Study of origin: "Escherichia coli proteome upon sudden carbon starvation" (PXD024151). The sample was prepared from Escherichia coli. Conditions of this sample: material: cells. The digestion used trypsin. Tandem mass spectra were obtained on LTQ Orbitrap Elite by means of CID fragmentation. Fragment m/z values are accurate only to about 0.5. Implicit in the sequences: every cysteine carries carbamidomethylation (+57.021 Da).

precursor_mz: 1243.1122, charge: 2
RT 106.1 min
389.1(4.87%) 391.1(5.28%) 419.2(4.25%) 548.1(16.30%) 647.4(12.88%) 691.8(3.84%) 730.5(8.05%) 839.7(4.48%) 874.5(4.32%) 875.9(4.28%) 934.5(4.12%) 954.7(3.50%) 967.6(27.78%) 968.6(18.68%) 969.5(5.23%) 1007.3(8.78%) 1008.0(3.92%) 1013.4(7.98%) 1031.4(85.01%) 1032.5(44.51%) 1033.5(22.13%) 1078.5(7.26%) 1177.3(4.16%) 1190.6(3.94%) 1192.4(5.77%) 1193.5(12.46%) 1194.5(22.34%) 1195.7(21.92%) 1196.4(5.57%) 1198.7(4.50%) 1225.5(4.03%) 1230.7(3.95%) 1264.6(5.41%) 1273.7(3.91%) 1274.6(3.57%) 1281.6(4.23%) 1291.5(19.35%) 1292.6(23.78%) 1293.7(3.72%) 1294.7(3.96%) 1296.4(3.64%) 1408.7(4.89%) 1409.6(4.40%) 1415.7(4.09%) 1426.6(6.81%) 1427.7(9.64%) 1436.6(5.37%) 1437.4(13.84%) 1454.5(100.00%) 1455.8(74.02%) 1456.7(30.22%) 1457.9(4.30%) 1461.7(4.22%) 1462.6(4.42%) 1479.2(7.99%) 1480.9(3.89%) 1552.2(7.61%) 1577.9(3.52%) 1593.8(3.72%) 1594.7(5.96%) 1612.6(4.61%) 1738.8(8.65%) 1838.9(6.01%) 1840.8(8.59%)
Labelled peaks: 389.1: y3, 934.5: y8, 1031.4: y9, 1194.5: y10, 1593.8: y14, 1838.9: y17, 419.2: b4, 548.1: b5, 1007.3: b10, 1078.5: b11, 1192.4: b12, 1291.5: b13, 1454.5: b14, 1013.4: y9-H2O, 1461.7: y13-NH3, 1436.6: b14-H2O, 1437.4: b14-NH3, 391.1: a4, 1426.6: a14, 647.4: y11²⁺ or b6, 1032.5: y9 isotope, 1462.6: y13-NH3 isotope
Call: [Gln->pyro-Glu]-QLGHEVTGSDANVYPPM[Oxidation]STLLEK, probability 99%
PTMs: cyclisation to pyroglutamate on the N-terminus and oxidation on M17 | Molecular formula: C108H169N27O38S | Calculated monoisotopic mass: 2484.1843 Da | Error: +10.3 ppm | Matched intensity: 49% | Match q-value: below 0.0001 | Observed mass: 2484.210 Da